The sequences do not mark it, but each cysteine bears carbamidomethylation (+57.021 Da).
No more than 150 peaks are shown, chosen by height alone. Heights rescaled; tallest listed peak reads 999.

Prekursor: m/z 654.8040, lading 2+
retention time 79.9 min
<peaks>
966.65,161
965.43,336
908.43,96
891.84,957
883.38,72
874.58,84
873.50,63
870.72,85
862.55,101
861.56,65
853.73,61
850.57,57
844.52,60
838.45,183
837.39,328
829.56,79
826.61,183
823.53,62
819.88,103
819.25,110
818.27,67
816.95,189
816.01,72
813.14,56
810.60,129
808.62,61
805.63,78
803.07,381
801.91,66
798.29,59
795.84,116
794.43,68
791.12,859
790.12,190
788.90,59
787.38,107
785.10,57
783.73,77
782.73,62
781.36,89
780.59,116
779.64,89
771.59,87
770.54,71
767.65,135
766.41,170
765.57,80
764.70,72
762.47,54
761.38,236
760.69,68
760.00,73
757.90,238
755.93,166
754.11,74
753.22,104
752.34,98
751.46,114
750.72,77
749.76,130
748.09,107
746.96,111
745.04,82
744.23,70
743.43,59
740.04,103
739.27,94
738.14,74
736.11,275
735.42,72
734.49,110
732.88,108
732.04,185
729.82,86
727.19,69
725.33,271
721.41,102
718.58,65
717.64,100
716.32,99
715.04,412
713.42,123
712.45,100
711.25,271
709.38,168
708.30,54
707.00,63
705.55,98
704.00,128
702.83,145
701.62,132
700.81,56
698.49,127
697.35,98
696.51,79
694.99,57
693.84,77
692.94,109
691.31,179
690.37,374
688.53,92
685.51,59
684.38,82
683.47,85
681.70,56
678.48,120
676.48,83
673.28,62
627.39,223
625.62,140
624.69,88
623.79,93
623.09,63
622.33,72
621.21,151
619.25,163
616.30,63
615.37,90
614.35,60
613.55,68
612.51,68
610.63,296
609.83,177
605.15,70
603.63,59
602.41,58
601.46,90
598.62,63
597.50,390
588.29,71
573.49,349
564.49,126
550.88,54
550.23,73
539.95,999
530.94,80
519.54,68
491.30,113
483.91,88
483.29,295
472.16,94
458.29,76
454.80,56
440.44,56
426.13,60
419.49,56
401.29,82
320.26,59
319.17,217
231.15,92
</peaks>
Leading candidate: DDIGAFGWKHY
P(correct): 0.99
Close rivals: none found
Calculated mass: 1307.5935 Da
Precursor error: -0.0 ppm
Explained intensity: 18%
Species: Schizosaccharomyces pombe
Measured neutral mass: 1307.593 Da
Order not fixed by the main ion series: G7-K9, H10-Y11
Peak labels: 539.95 -> y(9)^2+, 597.50 -> y(10)^2+, 690.37 -> y(5), 965.43 -> y(8), 837.39 -> y(6), 319.17 -> y(2), 838.45 -> y(6) iso1, 691.31 -> y(5) iso1, 619.25 -> b(6), 908.43 -> y(7), 472.16 -> b(5), 231.15 -> b(2), 401.29 -> b(4)

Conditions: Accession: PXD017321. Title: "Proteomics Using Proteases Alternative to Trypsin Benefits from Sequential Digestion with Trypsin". Source organism: Schizosaccharomyces pombe OY26. Recorded for this sample: strain: oy26; material: whole cell lysate; extract: in-gel digest with AspN. Enzymatic digestion was performed using Asp-N. Spectra from LTQ Orbitrap Elite, fragmentation method CID. Expect fragment mass errors of up to 0.5 m/z.